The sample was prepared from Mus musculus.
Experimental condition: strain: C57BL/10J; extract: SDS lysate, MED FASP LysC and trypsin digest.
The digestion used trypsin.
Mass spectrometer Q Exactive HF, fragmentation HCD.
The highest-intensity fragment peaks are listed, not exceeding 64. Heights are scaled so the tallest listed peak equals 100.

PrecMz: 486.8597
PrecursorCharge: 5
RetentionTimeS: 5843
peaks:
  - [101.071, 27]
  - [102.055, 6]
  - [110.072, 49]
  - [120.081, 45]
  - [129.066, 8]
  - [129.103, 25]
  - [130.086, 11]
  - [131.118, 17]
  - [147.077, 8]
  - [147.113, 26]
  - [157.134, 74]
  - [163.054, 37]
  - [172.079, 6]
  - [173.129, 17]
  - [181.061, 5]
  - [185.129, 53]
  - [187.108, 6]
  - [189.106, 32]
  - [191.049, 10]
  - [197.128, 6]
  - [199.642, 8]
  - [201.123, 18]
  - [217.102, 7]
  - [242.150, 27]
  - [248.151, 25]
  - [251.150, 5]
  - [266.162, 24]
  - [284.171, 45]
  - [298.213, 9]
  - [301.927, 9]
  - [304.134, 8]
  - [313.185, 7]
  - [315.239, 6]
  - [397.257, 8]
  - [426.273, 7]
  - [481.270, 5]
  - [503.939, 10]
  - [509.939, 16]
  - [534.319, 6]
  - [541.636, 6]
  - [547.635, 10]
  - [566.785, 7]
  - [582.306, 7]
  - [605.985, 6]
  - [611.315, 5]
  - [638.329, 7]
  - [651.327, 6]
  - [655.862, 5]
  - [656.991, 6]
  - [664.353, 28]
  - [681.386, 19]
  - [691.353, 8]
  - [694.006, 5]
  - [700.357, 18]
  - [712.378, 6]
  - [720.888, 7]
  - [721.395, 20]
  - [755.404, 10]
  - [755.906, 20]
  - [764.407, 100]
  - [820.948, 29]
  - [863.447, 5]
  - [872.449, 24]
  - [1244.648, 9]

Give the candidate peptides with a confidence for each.
LALQSSSCLSLFRDEVFHIHK (confident, 99%)

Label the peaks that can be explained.
101.071,imm. Q
102.055,imm. E
110.072,imm. H
120.081,imm. F
129.103,y1-18
130.086,y1-17
147.113,y1
157.134,a2
163.054,internal-SC-28
173.129,internal-LS-28
185.129,b2
189.106,internal-CL-28
191.049,internal-SC
201.123,internal-LS
217.102,internal-CL
242.150,internal-LQ
251.150,internal-HI
266.162,y2-18
284.171,y2
298.213,b3
304.134,internal-SCL
313.185,internal-ALQ
397.257,y3
426.273,b4
509.939,y12^3
534.319,y4
547.635,y13^3
582.306,y9-17^2
664.353,y10^2
681.386,y5
712.378,y11-17^2
720.888,y11^2
755.404,y12-18^2
755.906,y12-17^2
764.407,y12^2
820.948,y13^2
863.447,y14-18^2
872.449,y14^2

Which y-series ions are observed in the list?
y1, y2, y3, y4, y5, y10, y11, y12, y13 and y14.

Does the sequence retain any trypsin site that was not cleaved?
Uncut after R13; total 1.